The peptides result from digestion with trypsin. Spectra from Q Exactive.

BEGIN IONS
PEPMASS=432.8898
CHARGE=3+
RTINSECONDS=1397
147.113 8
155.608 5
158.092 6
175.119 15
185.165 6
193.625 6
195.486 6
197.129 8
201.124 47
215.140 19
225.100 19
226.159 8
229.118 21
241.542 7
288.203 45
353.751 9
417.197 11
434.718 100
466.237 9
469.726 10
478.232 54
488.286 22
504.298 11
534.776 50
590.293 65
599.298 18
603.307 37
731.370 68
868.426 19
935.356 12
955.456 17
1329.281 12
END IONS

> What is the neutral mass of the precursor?
With 1.00728 as the proton mass, (m/z − 1.00728) × 3 = 1295.648 Da.

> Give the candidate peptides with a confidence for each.
1) VELSHQDAELR (prob. 0.99)

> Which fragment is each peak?
434.718 = y7^2+ | 731.370 = y6 | 590.293 = y10-18^2+ | 478.232 = y8^2+ | 534.776 = y9^2+ | 201.124 = a2 | 288.203 = y2 | 603.307 = y5 | 488.286 = y4 | 229.118 = b2 | 225.100 = internal SH | 868.426 = y7 | 599.298 = y10^2+ | 955.456 = y8 | 175.119 = y1 | 469.726 = y8-17^2+ | 158.092 = y1-17

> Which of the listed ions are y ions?
y1, y2, y4, y5, y6, y7, y8, y9 and y10.

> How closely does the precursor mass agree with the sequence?
The expected m/z is 432.8896, making the error +0.5 ppm.

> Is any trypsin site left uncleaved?
Zero missed sites.

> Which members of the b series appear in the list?
b2.